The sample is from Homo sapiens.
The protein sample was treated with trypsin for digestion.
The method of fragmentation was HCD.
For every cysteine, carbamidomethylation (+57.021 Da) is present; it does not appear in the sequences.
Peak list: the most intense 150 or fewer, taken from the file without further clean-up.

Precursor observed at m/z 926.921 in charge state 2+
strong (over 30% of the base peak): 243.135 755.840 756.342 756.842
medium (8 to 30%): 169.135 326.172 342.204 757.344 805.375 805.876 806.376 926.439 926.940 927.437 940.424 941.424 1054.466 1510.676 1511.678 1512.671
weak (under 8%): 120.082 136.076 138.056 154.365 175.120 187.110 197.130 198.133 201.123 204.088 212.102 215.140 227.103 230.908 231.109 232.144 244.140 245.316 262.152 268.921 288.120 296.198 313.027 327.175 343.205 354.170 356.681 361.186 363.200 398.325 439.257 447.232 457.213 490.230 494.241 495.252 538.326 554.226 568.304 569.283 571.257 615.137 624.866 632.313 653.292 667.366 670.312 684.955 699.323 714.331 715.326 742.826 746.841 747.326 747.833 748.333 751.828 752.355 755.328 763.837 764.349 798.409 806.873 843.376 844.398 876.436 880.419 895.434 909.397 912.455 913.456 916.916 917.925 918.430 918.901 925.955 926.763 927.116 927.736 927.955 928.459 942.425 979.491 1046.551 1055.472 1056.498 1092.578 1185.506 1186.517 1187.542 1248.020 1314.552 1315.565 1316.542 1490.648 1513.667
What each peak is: [(175.120, "y1 +R"), (262.152, "y2 +S"), (363.200, "y3 +T"), (494.241, "y4 +M"), (714.331, "y6 +GY"), (843.376, "y7 +E"), (940.424, "y8 +P"), (1054.466, "y9 +N"), (1185.506, "y10 +M"), (1314.552, "y11 +E"), (1510.676, "y13 +PV"), (755.840, "y13²⁺"), (805.375, "y14²⁺ +V"), (243.135, "b2 +LE"), (342.204, "b3 +V"), (439.257, "b4 +P"), (538.326, "b5 +V"), (667.366, "b6 +E"), (798.409, "b7 +M"), (912.455, "b8 +N"), (244.140, "y2-H2O"), (746.841, "y13-H2O²⁺"), (747.326, "y13-NH3²⁺"), (895.434, "b8-NH3"), (215.140, "a2"), (917.925, "p-NH3²⁺"), (926.439, "p²⁺"), (169.135, "int. VP-CO"), (197.130, "int. VP"), (212.102, "int. NP"), (227.103, "int. PE"), (296.198, "int. VPV"), (326.172, "int. EVP"), (457.213, "int. PVEM"), (571.257, "int. PVEMN"), (136.076, "Imm-Y"), (198.133, "int. VP+i"), (327.175, "int. EVP+i"), (343.205, "b3+i"), (747.833, "y13-NH3²⁺+i"), (748.333, "y13-NH3²⁺+2i"), (756.342, "y13²⁺+i"), (756.842, "y13²⁺+2i"), (757.344, "y13²⁺+3i"), (805.876, "y14²⁺+i"), (806.376, "y14²⁺+2i"), (806.873, "y14²⁺+3i"), (913.456, "b8+i"), (918.430, "p-NH3²⁺+i"), (926.940, "p²⁺+i"), (927.437, "p²⁺+2i"), (941.424, "y8+i"), (942.425, "y8+2i"), (1055.472, "y9+i"), (1186.517, "y10+i"), (1315.565, "y11+i"), (1511.678, "y13+i"), (1512.671, "y13+2i"), (1513.667, "y13+3i")]
Candidate: LEVPVEMNPEGYMTSR picked at isotope +1 (fairly high)
Mods: none | Monoisotopic mass: 1850.8543 Da | Intensity explained: 87% | Bonds covered: 13 of 15 | Organism: Homo sapiens | Order taken from the database: L1-E2, G11-Y12